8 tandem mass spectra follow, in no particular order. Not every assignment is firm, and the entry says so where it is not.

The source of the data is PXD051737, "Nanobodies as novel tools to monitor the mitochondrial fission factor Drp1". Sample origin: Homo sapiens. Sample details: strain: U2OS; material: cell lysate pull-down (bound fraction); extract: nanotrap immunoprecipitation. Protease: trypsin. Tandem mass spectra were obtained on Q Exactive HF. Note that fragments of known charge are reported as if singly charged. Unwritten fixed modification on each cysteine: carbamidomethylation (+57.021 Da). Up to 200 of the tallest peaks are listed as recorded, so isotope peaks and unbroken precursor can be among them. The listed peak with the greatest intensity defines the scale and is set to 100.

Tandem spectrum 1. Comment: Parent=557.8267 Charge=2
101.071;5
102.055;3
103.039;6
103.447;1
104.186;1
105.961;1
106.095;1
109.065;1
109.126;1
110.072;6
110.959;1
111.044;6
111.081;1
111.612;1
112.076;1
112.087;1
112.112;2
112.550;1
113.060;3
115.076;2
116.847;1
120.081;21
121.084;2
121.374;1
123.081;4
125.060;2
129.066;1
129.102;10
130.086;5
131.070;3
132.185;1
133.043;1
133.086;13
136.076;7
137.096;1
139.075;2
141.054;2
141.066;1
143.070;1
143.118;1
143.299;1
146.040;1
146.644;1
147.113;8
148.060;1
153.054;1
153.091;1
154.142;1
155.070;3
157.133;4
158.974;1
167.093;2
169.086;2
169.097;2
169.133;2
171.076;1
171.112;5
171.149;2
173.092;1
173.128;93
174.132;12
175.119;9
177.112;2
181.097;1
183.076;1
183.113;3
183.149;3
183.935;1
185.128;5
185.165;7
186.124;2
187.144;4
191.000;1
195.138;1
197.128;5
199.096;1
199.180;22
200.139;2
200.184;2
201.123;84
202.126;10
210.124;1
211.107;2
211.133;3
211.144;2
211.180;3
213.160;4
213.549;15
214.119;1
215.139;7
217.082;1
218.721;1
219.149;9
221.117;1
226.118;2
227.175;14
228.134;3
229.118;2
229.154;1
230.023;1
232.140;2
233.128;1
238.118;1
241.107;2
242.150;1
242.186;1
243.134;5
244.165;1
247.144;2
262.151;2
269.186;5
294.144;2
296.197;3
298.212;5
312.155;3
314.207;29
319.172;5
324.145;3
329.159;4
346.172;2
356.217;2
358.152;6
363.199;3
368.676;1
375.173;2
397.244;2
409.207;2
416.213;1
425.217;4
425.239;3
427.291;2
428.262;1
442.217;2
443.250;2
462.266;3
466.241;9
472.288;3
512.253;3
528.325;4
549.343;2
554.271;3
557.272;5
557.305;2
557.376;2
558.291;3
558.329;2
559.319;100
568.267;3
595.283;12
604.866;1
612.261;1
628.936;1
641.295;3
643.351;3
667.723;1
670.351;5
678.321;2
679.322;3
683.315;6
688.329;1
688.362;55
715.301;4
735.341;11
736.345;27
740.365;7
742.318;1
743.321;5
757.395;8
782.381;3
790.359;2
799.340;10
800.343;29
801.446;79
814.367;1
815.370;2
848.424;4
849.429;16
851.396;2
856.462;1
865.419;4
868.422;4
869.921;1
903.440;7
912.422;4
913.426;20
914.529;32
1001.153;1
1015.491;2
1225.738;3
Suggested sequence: SLIIEPVTSR
Estimated probability: 99%
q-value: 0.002
Specificity: one end was not made by the enzyme
Marked peaks: 175.119 [y1]; 262.151 [y2]; 363.199 [y3]; 462.266 [y4]; 688.362 [y6]; 801.446 [y7]; 914.529 [y8]; 201.123 [b2]; 314.207 [b3]; 427.291 [b4]; 346.172 [y3-NH3]; 670.351 [y6-H2O]; 183.113 [b2-H2O]; 296.197 [b3-H2O]; 173.128 [a2]; 169.133 [int PV-CO]; 197.128 [int PV]; 199.180 [int LI-CO]; 215.139 [int IE-CO]; 227.175 [int LI]; 243.134 [int IE]; 356.217 [int IIE]; 102.055 [imm(E)]; 112.087 [imm(R-NH3)]; 174.132 [a2 isotope]; 200.184 [int LI-CO isotope]; 202.126 [b2 isotope]

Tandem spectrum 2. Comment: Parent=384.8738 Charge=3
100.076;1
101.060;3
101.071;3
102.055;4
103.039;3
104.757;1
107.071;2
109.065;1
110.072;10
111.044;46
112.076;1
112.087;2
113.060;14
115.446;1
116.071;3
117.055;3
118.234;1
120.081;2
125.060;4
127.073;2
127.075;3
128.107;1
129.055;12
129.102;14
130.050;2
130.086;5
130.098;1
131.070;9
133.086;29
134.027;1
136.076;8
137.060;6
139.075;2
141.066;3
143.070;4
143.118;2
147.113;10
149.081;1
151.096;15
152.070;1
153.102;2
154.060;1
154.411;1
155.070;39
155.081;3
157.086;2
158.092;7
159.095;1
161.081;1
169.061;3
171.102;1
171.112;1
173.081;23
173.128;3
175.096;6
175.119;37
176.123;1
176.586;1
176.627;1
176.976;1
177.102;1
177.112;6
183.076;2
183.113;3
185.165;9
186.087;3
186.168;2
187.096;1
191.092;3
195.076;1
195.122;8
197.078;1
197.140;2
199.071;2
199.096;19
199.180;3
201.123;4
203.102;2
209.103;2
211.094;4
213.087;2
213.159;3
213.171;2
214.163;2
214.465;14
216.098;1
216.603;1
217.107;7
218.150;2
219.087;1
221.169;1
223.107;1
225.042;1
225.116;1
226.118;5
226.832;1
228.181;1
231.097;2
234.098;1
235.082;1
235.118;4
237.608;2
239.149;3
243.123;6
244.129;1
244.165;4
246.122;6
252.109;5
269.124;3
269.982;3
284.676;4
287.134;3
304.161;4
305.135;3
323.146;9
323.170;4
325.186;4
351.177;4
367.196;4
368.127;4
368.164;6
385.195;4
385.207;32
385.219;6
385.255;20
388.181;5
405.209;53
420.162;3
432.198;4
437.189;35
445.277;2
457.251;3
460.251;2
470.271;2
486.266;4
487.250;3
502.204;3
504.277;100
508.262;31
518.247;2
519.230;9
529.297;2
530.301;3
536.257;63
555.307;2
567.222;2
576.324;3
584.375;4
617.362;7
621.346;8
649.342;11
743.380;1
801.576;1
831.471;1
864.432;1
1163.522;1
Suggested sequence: NAHNVIVTER
Estimated probability: 99%
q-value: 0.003
Specificity: one end was not made by the enzyme
Marked peaks: 175.119 [y1]; 304.161 [y2]; 405.209 [y3]; 504.277 [y4]; 617.362 [y5]; 186.087 [b2]; 323.146 [b3]; 437.189 [b4]; 536.257 [b5]; 649.342 [b6]; 287.134 [y2-NH3]; 388.181 [y3-NH3]; 486.266 [y4-H2O]; 487.250 [y4-NH3]; 244.129 [y4-NH3++]; 169.061 [b2-NH3]; 305.135 [b3-H2O]; 420.162 [b4-NH3]; 518.247 [b5-H2O]; 519.230 [b5-NH3]; 158.092 [a2]; 508.262 [a5]; 621.346 [a6]; 173.128 [int VT-CO]; 183.113 [int VT-H2O]; 185.165 [int VI-CO]; 201.123 [int VT]; 203.102 [int TE-CO]; 209.103 [int AH]; 213.087 [int TE-H2O]; 213.159 [int VI]; 231.097 [int TE]; 252.109 [int HN]; 351.177 [int HNV]; 102.055 [imm(E)]; 110.072 [imm(H)]; 112.087 [imm(R-NH3)]; 159.095 [a2 isotope]; 176.123 [y1 isotope]; 186.168 [int VI-CO isotope]

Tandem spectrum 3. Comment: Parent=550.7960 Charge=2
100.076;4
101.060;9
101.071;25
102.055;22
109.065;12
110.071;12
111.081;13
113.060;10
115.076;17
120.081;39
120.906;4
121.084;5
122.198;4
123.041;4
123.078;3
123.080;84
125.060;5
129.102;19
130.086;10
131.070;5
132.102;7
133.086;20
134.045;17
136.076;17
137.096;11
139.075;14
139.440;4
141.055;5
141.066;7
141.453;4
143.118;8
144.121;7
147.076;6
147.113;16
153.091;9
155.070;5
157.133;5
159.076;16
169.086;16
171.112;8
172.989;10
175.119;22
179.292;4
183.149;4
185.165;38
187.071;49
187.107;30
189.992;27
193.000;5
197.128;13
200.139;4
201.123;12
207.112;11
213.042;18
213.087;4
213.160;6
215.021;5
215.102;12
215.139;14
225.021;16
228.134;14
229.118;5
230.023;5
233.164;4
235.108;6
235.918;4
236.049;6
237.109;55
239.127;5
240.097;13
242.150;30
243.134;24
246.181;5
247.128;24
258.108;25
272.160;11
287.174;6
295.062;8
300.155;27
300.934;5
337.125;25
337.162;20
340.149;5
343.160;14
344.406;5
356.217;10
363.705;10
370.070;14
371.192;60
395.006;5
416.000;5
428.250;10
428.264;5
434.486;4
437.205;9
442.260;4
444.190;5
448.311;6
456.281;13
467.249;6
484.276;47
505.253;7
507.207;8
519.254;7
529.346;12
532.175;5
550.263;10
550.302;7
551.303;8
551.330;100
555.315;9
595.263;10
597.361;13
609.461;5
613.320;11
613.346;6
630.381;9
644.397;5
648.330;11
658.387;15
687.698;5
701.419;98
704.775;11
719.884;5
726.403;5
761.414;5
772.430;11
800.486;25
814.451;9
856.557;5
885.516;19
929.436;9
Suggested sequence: IQEIIEQLD
Estimated probability: 90%
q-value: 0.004
Specificity: one end was not made by the enzyme
Marked peaks: 134.045 [y1]; 247.128 [y2]; 242.150 [b2]; 371.192 [b3]; 484.276 [b4]; 597.361 [b5]; 726.403 [b6]; 229.118 [y2-H2O]; 467.249 [b4-NH3]; 456.281 [a4]; 101.071 [imm(Q)]; 102.055 [imm(E)]

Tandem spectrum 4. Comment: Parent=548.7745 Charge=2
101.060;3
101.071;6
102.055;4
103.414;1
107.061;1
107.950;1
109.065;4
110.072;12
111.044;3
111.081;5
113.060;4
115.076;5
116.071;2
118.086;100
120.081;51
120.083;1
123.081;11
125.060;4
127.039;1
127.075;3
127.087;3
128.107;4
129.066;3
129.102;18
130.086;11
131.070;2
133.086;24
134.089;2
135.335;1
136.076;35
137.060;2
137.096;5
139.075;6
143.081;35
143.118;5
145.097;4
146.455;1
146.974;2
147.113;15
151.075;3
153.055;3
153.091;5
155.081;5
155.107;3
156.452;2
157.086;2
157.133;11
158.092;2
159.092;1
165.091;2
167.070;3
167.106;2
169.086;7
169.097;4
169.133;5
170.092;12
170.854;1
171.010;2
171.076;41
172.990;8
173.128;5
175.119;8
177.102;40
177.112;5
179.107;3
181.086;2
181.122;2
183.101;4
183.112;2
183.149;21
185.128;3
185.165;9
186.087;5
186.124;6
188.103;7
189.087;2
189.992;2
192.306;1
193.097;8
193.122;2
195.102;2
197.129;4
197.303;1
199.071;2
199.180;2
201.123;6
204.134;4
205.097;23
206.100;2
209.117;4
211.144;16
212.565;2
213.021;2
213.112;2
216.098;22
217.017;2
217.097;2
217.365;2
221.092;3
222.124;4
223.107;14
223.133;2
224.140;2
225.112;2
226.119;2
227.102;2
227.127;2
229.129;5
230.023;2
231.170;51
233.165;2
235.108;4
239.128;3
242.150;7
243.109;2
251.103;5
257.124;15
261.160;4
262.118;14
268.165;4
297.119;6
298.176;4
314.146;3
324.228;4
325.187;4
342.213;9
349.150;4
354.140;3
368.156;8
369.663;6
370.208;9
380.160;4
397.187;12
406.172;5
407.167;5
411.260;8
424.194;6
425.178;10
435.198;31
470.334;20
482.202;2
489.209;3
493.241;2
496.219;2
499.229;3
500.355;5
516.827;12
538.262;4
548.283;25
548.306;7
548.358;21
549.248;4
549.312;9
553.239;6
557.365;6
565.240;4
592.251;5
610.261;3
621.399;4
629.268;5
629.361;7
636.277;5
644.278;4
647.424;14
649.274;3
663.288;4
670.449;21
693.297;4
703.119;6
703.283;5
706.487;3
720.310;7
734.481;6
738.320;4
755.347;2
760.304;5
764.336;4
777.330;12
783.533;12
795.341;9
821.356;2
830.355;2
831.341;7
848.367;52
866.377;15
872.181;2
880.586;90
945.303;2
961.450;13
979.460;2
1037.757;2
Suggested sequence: GFGYGQGAGALV
Estimated probability: 99%
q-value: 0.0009
Specificity: one end was not made by the enzyme
Marked peaks: 118.086 [y1]; 231.170 [y2]; 205.097 [b2]; 262.118 [b3]; 425.178 [b4]; 482.202 [b5]; 610.261 [b6]; 738.320 [b8]; 795.341 [b9]; 866.377 [b10]; 979.460 [b11]; 407.167 [b4-H2O]; 592.251 [b6-H2O]; 649.274 [b7-H2O]; 720.310 [b8-H2O]; 777.330 [b9-H2O]; 848.367 [b10-H2O]; 961.450 [b11-H2O]; 177.102 [a2]; 397.187 [a4]; 186.087 [int GAG]; 242.150 [int GAL]; 243.109 [int GQG]; 257.124 [int QGA]; 314.146 [int GQGA]; 349.150 [int YGQ]; 406.172 [int GYGQ]; 101.071 [imm(Q)]; 120.081 [imm(F)]; 136.076 [imm(Y)]; 206.100 [b2 isotope]

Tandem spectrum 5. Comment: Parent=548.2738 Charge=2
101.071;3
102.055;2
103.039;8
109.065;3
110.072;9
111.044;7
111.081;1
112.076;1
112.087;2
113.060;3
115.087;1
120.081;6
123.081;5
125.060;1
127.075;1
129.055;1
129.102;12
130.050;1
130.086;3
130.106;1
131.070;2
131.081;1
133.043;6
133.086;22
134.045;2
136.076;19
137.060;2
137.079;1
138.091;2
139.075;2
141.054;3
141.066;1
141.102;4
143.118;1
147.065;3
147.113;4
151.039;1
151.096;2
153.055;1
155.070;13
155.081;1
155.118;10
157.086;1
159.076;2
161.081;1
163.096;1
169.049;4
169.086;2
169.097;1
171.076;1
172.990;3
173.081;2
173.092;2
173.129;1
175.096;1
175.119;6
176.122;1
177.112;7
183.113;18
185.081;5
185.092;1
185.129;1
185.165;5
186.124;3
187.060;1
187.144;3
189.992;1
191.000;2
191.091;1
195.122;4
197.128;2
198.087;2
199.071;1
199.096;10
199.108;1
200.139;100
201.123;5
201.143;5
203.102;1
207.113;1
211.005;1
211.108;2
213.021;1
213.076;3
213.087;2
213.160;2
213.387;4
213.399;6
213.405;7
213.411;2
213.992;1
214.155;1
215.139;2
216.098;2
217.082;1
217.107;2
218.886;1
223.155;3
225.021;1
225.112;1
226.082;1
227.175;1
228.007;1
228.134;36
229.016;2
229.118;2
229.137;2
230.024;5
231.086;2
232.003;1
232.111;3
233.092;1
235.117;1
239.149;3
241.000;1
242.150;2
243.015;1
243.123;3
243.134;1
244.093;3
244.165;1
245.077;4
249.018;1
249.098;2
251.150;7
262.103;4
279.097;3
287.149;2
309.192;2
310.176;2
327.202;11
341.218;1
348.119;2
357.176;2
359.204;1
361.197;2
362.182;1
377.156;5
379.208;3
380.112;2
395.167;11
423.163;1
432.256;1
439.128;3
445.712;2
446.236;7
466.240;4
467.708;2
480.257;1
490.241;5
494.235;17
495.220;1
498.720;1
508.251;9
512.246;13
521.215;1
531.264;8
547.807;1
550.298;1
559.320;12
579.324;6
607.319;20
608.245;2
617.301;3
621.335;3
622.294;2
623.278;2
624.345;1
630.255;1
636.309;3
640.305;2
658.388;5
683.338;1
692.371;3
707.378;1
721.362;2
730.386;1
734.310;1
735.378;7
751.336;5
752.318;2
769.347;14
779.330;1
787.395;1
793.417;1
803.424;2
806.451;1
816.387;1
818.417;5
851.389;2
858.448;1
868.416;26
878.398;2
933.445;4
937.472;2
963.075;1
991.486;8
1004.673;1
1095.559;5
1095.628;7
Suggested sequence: NLVEQHIQD
Estimated probability: 99%
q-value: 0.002
Specificity: one end was not made by the enzyme
Marked peaks: 134.045 [y1]; 262.103 [y2]; 512.246 [y4]; 640.305 [y5]; 769.347 [y6]; 868.416 [y7]; 228.134 [b2]; 327.202 [b3]; 721.362 [b6]; 244.093 [y2-H2O]; 245.077 [y2-NH3]; 357.176 [y3-H2O]; 494.235 [y4-H2O]; 495.220 [y4-NH3]; 622.294 [y5-H2O]; 623.278 [y5-NH3]; 751.336 [y6-H2O]; 752.318 [y6-NH3]; 851.389 [y7-NH3]; 211.108 [b2-NH3]; 309.192 [b3-H2O]; 310.176 [b3-NH3]; 200.139 [a2]; 377.156 [int EQH-H2O]; 379.208 [int QHI]; 395.167 [int EQH]; 508.251 [int EQHI]; 101.071 [imm(Q)]; 102.055 [imm(E)]; 110.072 [imm(H)]; 201.143 [a2 isotope]; 229.137 [b2 isotope]

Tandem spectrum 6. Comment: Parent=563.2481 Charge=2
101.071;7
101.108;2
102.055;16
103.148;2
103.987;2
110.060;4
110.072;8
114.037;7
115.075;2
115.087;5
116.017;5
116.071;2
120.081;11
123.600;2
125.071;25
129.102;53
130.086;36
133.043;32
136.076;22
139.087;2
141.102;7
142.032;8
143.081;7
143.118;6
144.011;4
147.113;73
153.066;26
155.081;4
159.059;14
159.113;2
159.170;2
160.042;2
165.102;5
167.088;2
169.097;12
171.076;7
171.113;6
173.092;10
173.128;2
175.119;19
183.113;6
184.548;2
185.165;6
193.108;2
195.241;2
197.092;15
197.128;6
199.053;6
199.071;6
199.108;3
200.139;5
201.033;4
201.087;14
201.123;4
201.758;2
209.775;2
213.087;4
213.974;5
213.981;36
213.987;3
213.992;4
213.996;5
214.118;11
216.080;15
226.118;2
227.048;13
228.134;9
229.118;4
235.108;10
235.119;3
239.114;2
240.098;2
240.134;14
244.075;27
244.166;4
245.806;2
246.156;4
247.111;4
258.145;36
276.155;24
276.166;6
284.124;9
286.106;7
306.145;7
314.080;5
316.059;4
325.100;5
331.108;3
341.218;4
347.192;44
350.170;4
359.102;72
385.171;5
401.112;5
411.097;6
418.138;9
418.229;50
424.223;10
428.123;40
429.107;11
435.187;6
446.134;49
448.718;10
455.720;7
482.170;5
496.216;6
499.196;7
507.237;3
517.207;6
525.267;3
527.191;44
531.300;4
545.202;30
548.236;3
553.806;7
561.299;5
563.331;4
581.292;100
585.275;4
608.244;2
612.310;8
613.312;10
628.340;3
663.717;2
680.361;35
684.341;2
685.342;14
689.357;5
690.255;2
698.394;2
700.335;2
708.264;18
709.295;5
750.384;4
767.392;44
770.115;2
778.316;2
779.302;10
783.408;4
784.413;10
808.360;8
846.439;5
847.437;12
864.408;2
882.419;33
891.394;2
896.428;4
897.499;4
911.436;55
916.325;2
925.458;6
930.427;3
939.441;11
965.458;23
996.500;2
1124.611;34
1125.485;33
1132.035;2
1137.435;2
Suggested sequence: (+26)-CGDSVYAAEK
Estimated probability: 90%
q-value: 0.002
Marked peaks: 147.113 [y1]; 276.155 [y2]; 347.192 [y3]; 418.229 [y4]; 581.292 [y5]; 680.361 [y6]; 767.392 [y7]; 882.419 [y8]; 939.441 [y9]; 244.075 [b2]; 359.102 [b3]; 446.134 [b4]; 545.202 [b5]; 708.264 [b6]; 779.302 [b7]; 129.102 [y1-H2O]; 130.086 [y1-NH3]; 258.145 [y2-H2O]; 864.408 [y8-H2O]; 428.123 [b4-H2O]; 527.191 [b5-H2O]; 690.255 [b6-H2O]; 159.059 [a1]; 216.080 [a2]; 331.108 [a3]; 418.138 [a4]; 517.207 [a5]; 1125.485 [prec]; 115.087 [int AA-CO]; 143.081 [int AA]; 173.092 [int AE-CO]; 201.087 [int AE]; 235.108 [int YA]; 306.145 [int YAA]; 350.170 [int SVY]; 435.187 [int YAAE]; 101.108 [imm(K)]; 102.055 [imm(E)]; 133.043 [imm(C(cam))]; 136.076 [imm(Y)]

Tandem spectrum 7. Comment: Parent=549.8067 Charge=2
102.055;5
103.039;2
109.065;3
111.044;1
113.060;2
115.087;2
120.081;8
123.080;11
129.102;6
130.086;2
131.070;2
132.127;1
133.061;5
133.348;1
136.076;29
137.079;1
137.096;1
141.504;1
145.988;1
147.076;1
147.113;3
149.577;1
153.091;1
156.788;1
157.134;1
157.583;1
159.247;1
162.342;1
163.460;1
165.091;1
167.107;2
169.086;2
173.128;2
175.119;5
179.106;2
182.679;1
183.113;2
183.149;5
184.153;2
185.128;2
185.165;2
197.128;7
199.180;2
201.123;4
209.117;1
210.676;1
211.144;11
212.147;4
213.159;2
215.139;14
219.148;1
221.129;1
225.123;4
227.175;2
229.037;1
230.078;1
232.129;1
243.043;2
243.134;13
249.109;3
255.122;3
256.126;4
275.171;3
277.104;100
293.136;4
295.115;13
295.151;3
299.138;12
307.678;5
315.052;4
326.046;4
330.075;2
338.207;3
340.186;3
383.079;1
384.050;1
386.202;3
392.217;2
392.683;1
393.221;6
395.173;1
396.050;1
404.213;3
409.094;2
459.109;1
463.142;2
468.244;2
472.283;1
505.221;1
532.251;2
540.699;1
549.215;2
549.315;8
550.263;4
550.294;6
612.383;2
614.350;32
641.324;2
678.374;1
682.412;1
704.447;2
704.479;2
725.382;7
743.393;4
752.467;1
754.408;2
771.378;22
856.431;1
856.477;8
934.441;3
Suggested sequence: ELLEPIEQK
Estimated probability: 99%
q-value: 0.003
Specificity: one end was not made by the enzyme
Marked peaks: 147.113 [y1]; 275.171 [y2]; 404.213 [y3]; 614.350 [y5]; 307.678 [y5++]; 743.393 [y6]; 856.477 [y7]; 243.134 [b2]; 129.102 [y1-H2O]; 130.086 [y1-NH3]; 386.202 [y3-H2O]; 725.382 [y6-H2O]; 225.123 [b2-H2O]; 338.207 [b3-H2O]; 102.055 [a1]; 215.139 [a2]; 340.186 [int LEP]; 468.244 [int PIEQ]

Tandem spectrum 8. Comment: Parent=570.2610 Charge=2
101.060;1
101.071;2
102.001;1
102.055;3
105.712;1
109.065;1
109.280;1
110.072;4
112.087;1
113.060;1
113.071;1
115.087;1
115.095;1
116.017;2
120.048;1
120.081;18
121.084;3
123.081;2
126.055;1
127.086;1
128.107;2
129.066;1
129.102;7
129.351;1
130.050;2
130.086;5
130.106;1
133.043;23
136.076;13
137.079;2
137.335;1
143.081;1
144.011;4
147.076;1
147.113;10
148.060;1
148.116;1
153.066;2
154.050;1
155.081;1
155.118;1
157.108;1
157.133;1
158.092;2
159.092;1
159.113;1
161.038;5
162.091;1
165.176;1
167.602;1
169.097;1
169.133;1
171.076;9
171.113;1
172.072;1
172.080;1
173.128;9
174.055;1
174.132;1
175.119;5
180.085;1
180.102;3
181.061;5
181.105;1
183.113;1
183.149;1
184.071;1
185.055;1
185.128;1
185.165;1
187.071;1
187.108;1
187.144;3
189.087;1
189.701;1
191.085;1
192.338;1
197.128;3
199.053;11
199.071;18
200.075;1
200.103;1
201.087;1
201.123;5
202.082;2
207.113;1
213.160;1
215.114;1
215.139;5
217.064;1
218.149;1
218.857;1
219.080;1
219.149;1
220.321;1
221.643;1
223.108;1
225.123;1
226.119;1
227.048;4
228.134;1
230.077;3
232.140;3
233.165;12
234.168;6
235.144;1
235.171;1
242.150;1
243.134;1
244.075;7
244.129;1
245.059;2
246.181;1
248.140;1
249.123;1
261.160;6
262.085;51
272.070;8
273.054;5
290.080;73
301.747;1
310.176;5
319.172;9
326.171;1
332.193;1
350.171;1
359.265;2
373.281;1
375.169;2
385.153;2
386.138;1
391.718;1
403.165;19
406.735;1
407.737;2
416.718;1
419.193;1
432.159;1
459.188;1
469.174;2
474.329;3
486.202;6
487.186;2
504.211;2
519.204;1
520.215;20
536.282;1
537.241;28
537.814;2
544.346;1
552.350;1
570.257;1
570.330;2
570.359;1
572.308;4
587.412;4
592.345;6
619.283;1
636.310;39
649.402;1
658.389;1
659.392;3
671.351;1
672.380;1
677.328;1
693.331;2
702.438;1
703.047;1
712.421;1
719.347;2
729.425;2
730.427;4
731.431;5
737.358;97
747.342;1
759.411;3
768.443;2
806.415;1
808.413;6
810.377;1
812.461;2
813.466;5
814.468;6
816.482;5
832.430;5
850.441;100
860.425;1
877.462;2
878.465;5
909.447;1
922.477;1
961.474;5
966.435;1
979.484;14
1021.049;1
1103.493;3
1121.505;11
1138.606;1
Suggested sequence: (ac)-SCLFEQGTR
Estimated probability: 55%
Marked peaks: 175.119 [y1]; 737.358 [y6]; 850.441 [y7]; 130.050 [b1]; 290.080 [b2]; 403.165 [b3]; 157.108 [y1-H2O]; 158.092 [y1-NH3]; 719.347 [y6-H2O]; 832.430 [y7-H2O]; 416.718 [y7-H2O++]; 272.070 [b2-H2O]; 385.153 [b3-H2O]; 102.055 [a1]; 262.085 [a2]; 375.169 [a3]; 570.257 [prec++]; 233.165 [int LF-CO]; 261.160 [int LF]; 101.071 [imm(Q)]; 112.087 [imm(R-NH3)]; 120.081 [imm(F)]; 133.043 [imm(C(cam))]; 121.084 [imm(F) isotope]